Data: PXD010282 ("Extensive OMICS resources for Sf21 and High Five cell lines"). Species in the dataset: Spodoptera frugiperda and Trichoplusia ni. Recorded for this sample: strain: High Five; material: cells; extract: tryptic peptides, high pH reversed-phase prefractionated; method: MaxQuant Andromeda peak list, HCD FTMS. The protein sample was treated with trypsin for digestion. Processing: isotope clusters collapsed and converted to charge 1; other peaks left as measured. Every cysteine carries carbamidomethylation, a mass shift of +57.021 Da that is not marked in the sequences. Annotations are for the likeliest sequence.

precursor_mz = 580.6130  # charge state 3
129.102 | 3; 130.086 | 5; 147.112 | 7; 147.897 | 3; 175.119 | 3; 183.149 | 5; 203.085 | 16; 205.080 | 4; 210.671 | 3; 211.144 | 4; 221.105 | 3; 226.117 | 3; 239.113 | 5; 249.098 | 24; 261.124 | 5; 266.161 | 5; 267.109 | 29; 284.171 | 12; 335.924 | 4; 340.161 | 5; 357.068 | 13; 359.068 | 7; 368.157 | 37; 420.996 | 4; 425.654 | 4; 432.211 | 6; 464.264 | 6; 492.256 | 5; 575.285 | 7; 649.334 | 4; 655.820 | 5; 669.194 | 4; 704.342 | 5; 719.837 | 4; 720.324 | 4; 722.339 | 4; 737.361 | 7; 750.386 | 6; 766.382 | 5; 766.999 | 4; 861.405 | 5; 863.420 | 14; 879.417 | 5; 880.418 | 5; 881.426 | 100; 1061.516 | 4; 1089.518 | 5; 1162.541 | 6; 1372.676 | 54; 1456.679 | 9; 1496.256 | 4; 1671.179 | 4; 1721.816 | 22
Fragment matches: 881.426 = y_7+ | 1372.676 = y_12+ | 368.157 = b_3+ | 267.109 = b_2+ | 249.098 = b_2-H2O+ | 863.420 = y_7-H2O+ | 284.171 = y_2+ | 1456.679 = b_13+ | 737.361 = y_13++ | 147.112 = y_1+ | 1162.541 = y_10+ | 432.211 = y_7-H2O++ | 492.256 = int(PISGH) | 340.161 = a_3+ | 704.342 = b_7-H2O+ | 183.149 = int(PI-CO) | 239.113 = a_2+ | 130.086 = y_1-NH3+ | 266.161 = y_2-H2O+ | 719.837 = b_13-H2O++ | 720.324 = b_13-NH3++ | 722.339 = b_7+ | 211.144 = int(PI) | 129.102 = y_1-H2O+ | 226.117 = int(PQ)
Top candidate: [Acetyl]-SHTPISGHPQGWEHK (99%)
Matched intensity: 69%; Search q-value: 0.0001; Protein's organism: Trichoplusia ni; Precursor neutral mass: 1738.817 Da